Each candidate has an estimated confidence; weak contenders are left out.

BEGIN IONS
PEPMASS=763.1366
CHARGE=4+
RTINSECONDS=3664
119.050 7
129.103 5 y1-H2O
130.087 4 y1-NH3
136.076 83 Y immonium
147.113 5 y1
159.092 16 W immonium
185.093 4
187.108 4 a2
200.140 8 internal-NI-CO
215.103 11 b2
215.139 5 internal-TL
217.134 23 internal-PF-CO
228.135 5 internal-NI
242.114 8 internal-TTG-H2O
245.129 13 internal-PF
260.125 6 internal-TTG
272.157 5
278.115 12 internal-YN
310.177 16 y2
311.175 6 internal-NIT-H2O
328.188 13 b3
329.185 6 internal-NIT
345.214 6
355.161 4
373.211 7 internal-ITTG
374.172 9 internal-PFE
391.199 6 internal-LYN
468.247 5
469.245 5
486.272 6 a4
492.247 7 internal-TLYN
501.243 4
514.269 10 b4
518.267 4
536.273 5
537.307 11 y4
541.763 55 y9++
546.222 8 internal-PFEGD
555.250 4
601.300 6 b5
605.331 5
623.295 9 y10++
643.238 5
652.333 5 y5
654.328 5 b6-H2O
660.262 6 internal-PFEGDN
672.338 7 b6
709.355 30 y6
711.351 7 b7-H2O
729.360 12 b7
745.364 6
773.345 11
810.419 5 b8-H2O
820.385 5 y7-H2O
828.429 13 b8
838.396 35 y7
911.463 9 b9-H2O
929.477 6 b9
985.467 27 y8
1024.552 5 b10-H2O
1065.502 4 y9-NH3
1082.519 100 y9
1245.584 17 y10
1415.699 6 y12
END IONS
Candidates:
* VDIWSAGVTLYNITTGLYPFEGDNIYK, probability 99%
Formula: C143H209N31O43; Intensity explained: 89%; Backbone bonds with an ion: 18 of 26; Protein match: Serine/threonine-protein kinase STK11 (STK11, Q15831); Location: 236-262; Protein's organism: Homo sapiens; Order not shown by the fragments: V1-D2, L10-T15, G16-L17, N24-I25

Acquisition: The sample analysed here came from Homo sapiens. The digesting enzyme was trypsin. Fragment ions were generated by HCD.